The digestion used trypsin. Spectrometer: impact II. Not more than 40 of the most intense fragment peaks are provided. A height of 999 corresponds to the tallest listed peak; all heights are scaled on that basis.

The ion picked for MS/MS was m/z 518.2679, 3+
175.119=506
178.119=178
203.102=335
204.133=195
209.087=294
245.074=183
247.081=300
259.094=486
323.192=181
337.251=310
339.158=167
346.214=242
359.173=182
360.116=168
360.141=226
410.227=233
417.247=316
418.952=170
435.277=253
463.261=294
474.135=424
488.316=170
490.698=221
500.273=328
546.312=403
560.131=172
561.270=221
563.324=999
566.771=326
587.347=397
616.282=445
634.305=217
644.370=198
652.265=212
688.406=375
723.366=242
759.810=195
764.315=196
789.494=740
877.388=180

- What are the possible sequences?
  TEEEFQLLQIFR 99%

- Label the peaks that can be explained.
  175.119 (y1), 203.102 (a2), 360.141 (b3), 435.277 (y3), 546.312 (y4-NH3), 563.324 (y4), 764.315 (b6), 789.494 (y6), 877.388 (b7)

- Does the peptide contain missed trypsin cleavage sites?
  Missed sites: 0.